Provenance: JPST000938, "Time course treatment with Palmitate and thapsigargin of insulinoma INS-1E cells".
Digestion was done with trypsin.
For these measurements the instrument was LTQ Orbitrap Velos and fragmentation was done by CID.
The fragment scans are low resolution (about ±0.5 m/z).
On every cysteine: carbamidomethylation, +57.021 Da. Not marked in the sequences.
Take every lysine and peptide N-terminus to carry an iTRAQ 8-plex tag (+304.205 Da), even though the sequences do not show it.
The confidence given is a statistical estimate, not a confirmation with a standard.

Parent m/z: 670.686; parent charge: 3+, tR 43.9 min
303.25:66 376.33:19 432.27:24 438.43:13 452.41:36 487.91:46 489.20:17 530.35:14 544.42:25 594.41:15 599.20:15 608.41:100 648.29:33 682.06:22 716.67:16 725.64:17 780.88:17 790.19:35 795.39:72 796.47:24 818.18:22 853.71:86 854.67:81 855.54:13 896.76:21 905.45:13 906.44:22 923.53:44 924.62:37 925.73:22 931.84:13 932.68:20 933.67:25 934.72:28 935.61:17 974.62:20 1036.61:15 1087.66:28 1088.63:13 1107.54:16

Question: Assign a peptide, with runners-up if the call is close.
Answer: ALREEAIQFSEEQR 0.99

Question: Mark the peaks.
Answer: 303.25: y2 | 376.33: b1 | 432.27: y3 | 452.41: b5^2 | 487.91: b6^2 | 544.42: b7^2 | 608.41: b8^2 | 648.29: y5 | 682.06: b9^2 | 716.67: b10-18^2 | 725.64: b10^2 | 790.19: b11^2 | 795.39: y6 | 796.47: y6 iso1 | 818.18: y13^2 | 905.45: y7-18 | 906.44: y7-17 | 923.53: y7 | 974.62: b6 | 1036.61: y8 | 1087.66: b7 | 1088.63: b7 iso1 | 1107.54: y9